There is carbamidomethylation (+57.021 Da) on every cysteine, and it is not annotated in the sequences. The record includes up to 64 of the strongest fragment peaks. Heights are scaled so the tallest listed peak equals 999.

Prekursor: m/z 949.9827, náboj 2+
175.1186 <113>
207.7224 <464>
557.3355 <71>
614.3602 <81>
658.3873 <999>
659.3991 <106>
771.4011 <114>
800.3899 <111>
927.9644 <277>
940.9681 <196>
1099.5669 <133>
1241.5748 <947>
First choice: (+42.01)-SVETGQRPSAADTPTAIR
Estimated confidence: 90%
Close rivals: none in contention
PTMs: acetylation on the N-terminus
Precursor mass error: +0.8 ppm
Explained intensity: 74%
Bonds covered: 5 of 17
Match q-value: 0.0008
Residues whose order the peaks leave open: S1-E3, T4-R7, P8-D12, P14-I17
Assignments:
ion	m/z
y1	175.1186
y5	557.3355
y6	658.3873
y15(2+)	771.4011
b7	800.3899
prec-18(2+)	940.9681
y11	1099.5669
b12	1241.5748

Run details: In terms of species, the sample is from Amycolatopsis mediterranei S699. The sample was digested using trypsin. MS instrument: Q Exactive.